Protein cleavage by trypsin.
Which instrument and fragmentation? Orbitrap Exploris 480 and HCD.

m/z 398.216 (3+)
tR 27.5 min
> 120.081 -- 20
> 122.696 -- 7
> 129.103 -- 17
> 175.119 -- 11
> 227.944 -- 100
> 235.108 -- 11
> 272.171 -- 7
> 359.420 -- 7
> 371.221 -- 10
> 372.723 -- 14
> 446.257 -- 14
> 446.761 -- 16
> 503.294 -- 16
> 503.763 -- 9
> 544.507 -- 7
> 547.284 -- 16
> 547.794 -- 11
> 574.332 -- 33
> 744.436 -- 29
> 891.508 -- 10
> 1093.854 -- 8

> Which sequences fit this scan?
VSDFGLAKAER
Est. probability: 99%

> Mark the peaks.
574.332 y5+ | 744.436 y7+ | 120.081 Imm-F | 503.294 y4+ | 547.284 y10++ | 446.257 y8++ | 372.723 y7++ | 175.119 y1+ | 891.508 y8+

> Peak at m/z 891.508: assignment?
For m/z 891.508, the assignment is y8+: the last 8 residues (FGLAKAER), charge 1+.

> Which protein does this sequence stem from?
Megakaryocyte-associated tyrosine-protein kinase (Matk, P41242, Mus musculus), residues 366 to 376; it is shared, with other genes numbering 3.

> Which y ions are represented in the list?
y1, y4, y5, y7, y8 and y10.

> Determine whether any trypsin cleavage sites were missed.
n = 1; after K8.